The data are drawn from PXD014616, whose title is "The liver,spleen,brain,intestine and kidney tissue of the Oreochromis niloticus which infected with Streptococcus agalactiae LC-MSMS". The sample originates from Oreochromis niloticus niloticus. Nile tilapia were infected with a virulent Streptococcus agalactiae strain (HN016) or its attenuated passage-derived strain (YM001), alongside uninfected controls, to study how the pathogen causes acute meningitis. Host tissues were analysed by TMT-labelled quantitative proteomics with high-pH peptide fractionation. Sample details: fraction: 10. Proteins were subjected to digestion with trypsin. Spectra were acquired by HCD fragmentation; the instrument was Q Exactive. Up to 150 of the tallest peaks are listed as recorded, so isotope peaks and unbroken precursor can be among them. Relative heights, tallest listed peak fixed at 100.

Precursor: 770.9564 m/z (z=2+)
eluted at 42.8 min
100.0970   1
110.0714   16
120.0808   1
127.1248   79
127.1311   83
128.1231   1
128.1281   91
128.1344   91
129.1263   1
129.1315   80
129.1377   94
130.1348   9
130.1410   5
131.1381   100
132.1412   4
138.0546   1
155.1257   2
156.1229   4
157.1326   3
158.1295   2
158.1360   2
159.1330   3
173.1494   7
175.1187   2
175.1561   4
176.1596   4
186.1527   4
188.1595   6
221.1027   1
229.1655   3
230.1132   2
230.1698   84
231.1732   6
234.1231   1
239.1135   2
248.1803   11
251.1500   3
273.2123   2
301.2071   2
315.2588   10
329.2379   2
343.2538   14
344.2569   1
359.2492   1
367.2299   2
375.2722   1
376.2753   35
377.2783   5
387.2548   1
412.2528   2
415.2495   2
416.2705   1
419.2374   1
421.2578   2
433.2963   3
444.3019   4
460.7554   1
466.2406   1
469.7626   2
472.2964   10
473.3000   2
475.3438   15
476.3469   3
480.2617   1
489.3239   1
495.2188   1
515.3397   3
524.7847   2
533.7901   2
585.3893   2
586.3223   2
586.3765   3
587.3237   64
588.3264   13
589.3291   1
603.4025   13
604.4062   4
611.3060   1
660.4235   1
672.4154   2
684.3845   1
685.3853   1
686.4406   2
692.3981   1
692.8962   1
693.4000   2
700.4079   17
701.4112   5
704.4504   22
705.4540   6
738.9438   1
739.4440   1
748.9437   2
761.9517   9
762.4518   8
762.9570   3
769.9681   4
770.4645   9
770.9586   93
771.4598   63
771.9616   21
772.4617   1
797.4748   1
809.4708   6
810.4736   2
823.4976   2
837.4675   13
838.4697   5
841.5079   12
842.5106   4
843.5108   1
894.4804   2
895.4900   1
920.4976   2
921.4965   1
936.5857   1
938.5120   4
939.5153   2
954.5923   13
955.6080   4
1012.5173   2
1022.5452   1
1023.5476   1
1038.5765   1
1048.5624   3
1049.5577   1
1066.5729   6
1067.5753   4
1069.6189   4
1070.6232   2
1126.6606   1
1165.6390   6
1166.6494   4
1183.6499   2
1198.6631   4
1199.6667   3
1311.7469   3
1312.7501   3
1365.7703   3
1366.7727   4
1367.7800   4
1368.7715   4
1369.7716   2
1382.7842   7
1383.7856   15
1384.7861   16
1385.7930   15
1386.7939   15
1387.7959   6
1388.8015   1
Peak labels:
* 376.2753 = y(1) +K(+229.16)
* 475.3438 = y(2) +V
* 603.4025 = y(3) +Q
* 704.4504 = y(4) +T
* 841.5079 = y(5) +H
* 421.2578 = y(5)++
* 954.5923 = y(6) +L
* 1069.6189 = y(7) +D
* 1198.6631 = y(8) +E
* 343.2538 = b(1) +(+229.16)-L
* 472.2964 = b(2) +E
* 587.3237 = b(3) +D
* 700.4079 = b(4) +L
* 837.4675 = b(5) +H
* 419.2374 = b(5)++
* 938.5120 = b(6) +T
* 469.7626 = b(6)++
* 1066.5729 = b(7) +Q
* 533.7901 = b(7)++
* 1165.6390 = b(8) +V
* 359.2492 = y(1)-NH3
* 585.3893 = y(3)-H2O
* 586.3765 = y(3)-NH3
* 686.4406 = y(4)-H2O
* 823.4976 = y(5)-H2O
* 412.2528 = y(5)-H2O++
* 936.5857 = y(6)-H2O
* 920.4976 = b(6)-H2O
* 460.7554 = b(6)-H2O++
* 1048.5624 = b(7)-H2O
* 524.7847 = b(7)-H2O++
* 315.2588 = a(1)
* 444.3019 = a(2)
* 672.4154 = a(4)
* 809.4708 = a(5)
* 1038.5765 = a(7)
* 761.9517 = parent-H2O++
* 770.9586 = parent++
* 221.1027 = int HT-H2O
* 230.1132 = int TQ
* 239.1135 = int HT
* 251.1500 = int LH
* 466.2406 = int HTQV
* 495.2188 = int EDLH
* 110.0714 = imm H
* 230.1698 = cleaved tag
* 127.1248 = reporter
* 127.1311 = reporter
* 128.1231 = reporter
* 128.1281 = reporter
* 128.1344 = reporter
* 129.1263 = reporter
* 129.1315 = reporter
* 129.1377 = reporter
* 130.1348 = reporter
* 130.1410 = reporter
* 131.1381 = reporter
* 132.1412 = reporter isotope
* 231.1732 = cleaved tag isotope
* 344.2569 = b(1) isotope
* 377.2783 = y(1) isotope
* 473.3000 = b(2) isotope
* 476.3469 = y(2) isotope
* 588.3264 = b(3) isotope
* 589.3291 = b(3) 2nd isotope
* 604.4062 = y(3) isotope
* 701.4112 = b(4) isotope
* 705.4540 = y(4) isotope
* 762.4518 = parent-H2O++ isotope
* 762.9570 = parent-H2O++ 2nd isotope
* 771.4598 = parent++ isotope
* 771.9616 = parent++ 2nd isotope
* 772.4617 = parent++ 3rd isotope
* 810.4736 = a(5) isotope
* 838.4697 = b(5) isotope
* 842.5106 = y(5) isotope
* 843.5108 = y(5) 2nd isotope
* 921.4965 = b(6)-H2O isotope
* 939.5153 = b(6) isotope
* 1049.5577 = b(7)-H2O isotope
* 1067.5753 = b(7) isotope
* 1070.6232 = y(7) isotope
* 1166.6494 = b(8) isotope
* 1199.6667 = y(8) isotope
Shortlist:
1. (+229.16)-LEDLHTQVK(+229.16): high, 99%
Modifications: a TMT 6/10/11-plex tag on the N-terminus and a TMT 6/10/11-plex tag on K9
Chemical formula: C63[13C]8H119N15[15N]2O20
Residues whose order the peaks leave open: none